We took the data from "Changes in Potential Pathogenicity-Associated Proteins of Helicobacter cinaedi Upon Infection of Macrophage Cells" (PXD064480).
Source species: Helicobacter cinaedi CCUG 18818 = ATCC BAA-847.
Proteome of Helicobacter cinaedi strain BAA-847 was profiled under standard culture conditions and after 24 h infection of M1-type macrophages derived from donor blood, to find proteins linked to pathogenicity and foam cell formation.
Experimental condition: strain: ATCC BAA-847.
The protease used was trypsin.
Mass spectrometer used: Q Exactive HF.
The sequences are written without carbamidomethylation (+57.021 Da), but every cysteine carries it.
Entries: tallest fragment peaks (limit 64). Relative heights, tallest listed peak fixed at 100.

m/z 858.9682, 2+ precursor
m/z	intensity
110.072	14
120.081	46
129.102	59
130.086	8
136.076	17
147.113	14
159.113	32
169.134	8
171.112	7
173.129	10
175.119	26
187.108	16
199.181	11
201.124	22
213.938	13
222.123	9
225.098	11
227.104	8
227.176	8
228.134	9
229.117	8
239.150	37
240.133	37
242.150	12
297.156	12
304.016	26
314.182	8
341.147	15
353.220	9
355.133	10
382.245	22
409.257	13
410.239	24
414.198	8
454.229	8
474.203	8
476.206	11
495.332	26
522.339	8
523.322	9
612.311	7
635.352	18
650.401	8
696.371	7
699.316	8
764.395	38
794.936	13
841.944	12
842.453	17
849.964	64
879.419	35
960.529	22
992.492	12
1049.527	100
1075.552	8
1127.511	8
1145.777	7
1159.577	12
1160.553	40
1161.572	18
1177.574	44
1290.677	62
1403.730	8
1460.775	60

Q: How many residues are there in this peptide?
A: 15 amino acid residues.

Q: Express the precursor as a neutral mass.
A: In daltons, 1715.922, from (m/z − 1.00728) × 2.

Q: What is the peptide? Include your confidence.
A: QKGLLQGIDEAFLER - 99%

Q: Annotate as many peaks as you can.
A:
y9: 1049.527
precursor-18(2+): 849.964
y11: 1290.677
y13: 1460.775
imm. F: 120.081
y10: 1177.574
y10-17: 1160.553
y6: 764.395
b2-17: 240.133
b2-18: 239.150
y7: 879.419
y1: 175.119
b4-17: 410.239
internal ID-28: 201.124
y5: 635.352
y14(2+): 794.936
b4-18: 409.257
y8: 992.492
b3-17: 297.156
y10-18: 1159.577
internal LQ: 242.150
internal LL-28: 199.181
b5-17: 523.322
internal LL: 227.176
b3: 314.182
internal ID: 229.117
internal QGID: 414.198
b6-18: 650.401
b5-18: 522.339
internal GL: 171.112

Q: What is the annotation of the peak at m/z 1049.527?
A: That's y9 at m/z 1049.527, in other words the last 9 residues (GIDEAFLER), charge 1+.

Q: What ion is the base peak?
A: Peak m/z 1049.527 -> y9: the last 9 residues (GIDEAFLER), charge 1+.